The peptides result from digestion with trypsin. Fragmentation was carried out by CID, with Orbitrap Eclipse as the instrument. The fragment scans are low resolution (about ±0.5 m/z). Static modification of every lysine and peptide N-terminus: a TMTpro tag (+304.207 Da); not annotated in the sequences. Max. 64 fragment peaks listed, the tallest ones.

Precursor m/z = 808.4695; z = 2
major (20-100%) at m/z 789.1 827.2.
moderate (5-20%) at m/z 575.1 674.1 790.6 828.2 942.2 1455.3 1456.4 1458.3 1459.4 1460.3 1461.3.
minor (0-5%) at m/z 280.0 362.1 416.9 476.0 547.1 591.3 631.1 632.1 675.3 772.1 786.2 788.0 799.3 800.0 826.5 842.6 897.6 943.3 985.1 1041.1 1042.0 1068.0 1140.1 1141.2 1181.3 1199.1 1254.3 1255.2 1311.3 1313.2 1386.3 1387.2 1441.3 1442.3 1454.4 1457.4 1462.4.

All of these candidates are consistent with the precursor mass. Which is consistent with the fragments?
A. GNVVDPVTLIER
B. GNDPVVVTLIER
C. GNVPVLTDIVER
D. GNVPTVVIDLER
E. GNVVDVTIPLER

A

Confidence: 0.99
Assignments:
827.2 y7
789.1 b5
828.2 y7 isotope
674.1 b4
575.1 b3
942.2 y8
476.0 b2
799.3 precursor-H2O++
547.1 a3
943.3 y8 isotope
772.1 b5-NH3
631.1 y5
675.3 b4 isotope